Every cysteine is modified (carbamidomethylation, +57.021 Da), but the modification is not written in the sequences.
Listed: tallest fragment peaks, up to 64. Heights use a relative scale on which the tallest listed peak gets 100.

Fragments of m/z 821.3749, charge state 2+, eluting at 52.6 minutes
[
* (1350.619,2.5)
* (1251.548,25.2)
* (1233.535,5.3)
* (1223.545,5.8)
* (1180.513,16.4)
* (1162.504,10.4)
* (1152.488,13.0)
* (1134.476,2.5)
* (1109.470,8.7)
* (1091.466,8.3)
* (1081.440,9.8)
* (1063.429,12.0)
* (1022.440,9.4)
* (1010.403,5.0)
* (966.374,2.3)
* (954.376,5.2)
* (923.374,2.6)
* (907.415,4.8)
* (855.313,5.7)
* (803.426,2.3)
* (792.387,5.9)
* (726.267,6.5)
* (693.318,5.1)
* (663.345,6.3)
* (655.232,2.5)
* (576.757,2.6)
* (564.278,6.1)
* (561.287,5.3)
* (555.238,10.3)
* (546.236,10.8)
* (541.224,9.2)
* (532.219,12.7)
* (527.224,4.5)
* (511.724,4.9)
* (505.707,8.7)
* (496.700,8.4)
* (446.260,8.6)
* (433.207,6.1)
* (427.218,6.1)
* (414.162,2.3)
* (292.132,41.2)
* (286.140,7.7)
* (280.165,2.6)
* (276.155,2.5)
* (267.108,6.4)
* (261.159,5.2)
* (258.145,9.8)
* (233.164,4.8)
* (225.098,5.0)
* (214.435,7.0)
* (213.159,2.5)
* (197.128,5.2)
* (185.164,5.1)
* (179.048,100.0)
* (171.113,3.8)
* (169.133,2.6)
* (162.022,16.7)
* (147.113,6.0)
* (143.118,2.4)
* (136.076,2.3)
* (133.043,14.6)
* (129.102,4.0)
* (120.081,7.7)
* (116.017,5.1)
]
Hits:
* VPTVEHEDDSAAVIC (confidence 0.99)
PTMs: only the fixed ones
Theoretical neutral mass: 1640.7352 Da
Mass error: +0.0 ppm
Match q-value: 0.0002
Species: Saccharomyces cerevisiae
Precursor neutral mass: 1640.735 Da
Cleavage: one end was not made by the enzyme
Order taken from the database: V1-P2, T3-H6
Peak assignments:
y1+: 179.048
y2+: 292.132
b2+: 197.128
b6+: 663.345
b7+: 792.387
b8+: 907.415
b9+: 1022.440
b9++: 511.724
b10+: 1109.470
b10++: 555.238
b11+: 1180.513
b12+: 1251.548
b13+: 1350.619
b3-H2O+: 280.165
b10-H2O+: 1091.466
b10-H2O++: 546.236
b11-H2O+: 1162.504
b12-H2O+: 1233.535
a2+: 169.133
a12+: 1223.545
internal-AV-CO: 143.118
internal-AV: 171.113
internal-VI-CO: 185.164
internal-VI: 213.159
internal-EH: 267.108
internal-PTVE: 427.218
internal-PTVEH: 564.278
internal-PTVEHE: 693.318
Imm-C(cam): 133.043

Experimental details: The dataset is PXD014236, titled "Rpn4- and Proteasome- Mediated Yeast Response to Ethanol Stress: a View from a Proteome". The sample comes from Saccharomyces cerevisiae. Baker's yeast strains (wild type, RPN4 deletion, and reduced-proteasome PRE1 promoter mutant) were exposed briefly to ethanol. The proteomes were compared to see how the ubiquitin-proteasome system and Rpn4 shape the ethanol stress response. Digestion of the proteins employed trypsin. MS used: Q Exactive HF.